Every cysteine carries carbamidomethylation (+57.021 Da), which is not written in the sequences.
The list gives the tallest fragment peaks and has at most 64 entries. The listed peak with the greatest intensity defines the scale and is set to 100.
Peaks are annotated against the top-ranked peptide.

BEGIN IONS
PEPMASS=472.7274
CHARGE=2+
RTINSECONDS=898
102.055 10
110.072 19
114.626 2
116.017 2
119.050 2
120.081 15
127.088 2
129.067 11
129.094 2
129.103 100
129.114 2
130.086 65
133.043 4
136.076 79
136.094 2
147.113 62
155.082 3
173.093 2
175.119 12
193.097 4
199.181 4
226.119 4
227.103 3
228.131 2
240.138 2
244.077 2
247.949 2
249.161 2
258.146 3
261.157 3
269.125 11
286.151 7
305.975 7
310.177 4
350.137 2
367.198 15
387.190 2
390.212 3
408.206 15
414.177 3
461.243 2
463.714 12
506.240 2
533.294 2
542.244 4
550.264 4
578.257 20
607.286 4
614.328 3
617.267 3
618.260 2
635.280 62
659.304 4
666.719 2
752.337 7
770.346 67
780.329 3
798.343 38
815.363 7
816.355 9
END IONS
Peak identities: y1 +K 147.113, y2 +Y 310.177, y3 +G 367.198, y5 +YE 659.304, y6++ +R 408.206, b2 +ER 286.151, b4 +YE 578.257, b5 +G 635.280, b6 +Y 798.343, y1-H2O 129.103, y1-NH3 130.086, b2-NH3 269.125, b5-H2O 617.267, b6-H2O 780.329, a1 102.055, a4 550.264, a5 607.286, a6 770.346, int YEG 350.137, int RYEG 506.240, Imm-R 129.114, Imm-Y 136.076
Proposed sequence: ERYEGYK, 0.98
Elemental formula: C42H61N11O14; Mass error: +0.3 ppm; Bond coverage: 5 of 6; Source protein: Pyruvate:ferredoxin oxidoreductase (pfo, Q183B6); Position in protein: 1169-1175; Organism: Clostridioides difficile; Precursor neutral mass: 943.440 Da

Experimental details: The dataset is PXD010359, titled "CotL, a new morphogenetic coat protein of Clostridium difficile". The sample is from Clostridioides difficile 630. The sample was digested using trypsin. How were the spectra acquired? On Q Exactive HF, using HCD.